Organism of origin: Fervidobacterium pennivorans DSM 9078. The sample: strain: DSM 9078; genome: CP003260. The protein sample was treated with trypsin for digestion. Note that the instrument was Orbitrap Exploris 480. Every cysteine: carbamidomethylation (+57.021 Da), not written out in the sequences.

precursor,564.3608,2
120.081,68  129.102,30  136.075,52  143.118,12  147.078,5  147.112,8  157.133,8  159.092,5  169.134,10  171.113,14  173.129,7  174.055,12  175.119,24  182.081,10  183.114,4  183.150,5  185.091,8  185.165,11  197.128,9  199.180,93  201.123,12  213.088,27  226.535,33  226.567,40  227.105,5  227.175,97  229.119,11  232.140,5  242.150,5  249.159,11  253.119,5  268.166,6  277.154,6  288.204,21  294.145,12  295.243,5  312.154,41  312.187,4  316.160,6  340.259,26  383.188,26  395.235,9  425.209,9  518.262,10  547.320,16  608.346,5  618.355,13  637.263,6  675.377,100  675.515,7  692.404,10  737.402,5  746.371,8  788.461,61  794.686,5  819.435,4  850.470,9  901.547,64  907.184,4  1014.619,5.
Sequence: ILLLGATLTGR, 99%
Mods: none
Molecular formula: C51H94N14O14
Mass error: -0.3 ppm
Share of listed intensity explained: 47%
Cleavages seen: 8 of 10
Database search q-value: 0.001
Taxon: Fervidobacterium pennivorans
Measured neutral mass: 1126.707 Da
Cleavage: one end was not made by the enzyme
What each peak is:
120.081,68[?]  129.102,30[?]  136.075,52[?]  143.118,12[int. LG-CO]  147.078,5[?]  147.112,8[?]  157.133,8[?]  159.092,5[?]  169.134,10[?]  171.113,14[int. LG]  173.129,7[?]  174.055,12[?]  175.119,24[y1]  182.081,10[?]  183.114,4[?]  183.150,5[?]  185.091,8[?]  185.165,11[?]  197.128,9[?]  199.180,93[a2]  201.123,12[?]  213.088,27[?]  226.535,33[?]  226.567,40[?]  227.105,5[?]  227.175,97[b2]  229.119,11[?]  232.140,5[y2]  242.150,5[int. LGA]  249.159,11[?]  253.119,5[?]  268.166,6[?]  277.154,6[?]  288.204,21[?]  294.145,12[?]  295.243,5[?]  312.154,41[?]  312.187,4[?]  316.160,6[y3-NH3]  340.259,26[b3]  383.188,26[?]  395.235,9[?]  425.209,9[?]  518.262,10[?]  547.320,16[y5]  608.346,5[?]  618.355,13[y6]  637.263,6[?]  675.377,100[y7]  675.515,7[?]  692.404,10[?]  737.402,5[?]  746.371,8[?]  788.461,61[y8]  794.686,5[?]  819.435,4[?]  850.470,9[?]  901.547,64[y9]  907.184,4[?]  1014.619,5[y10].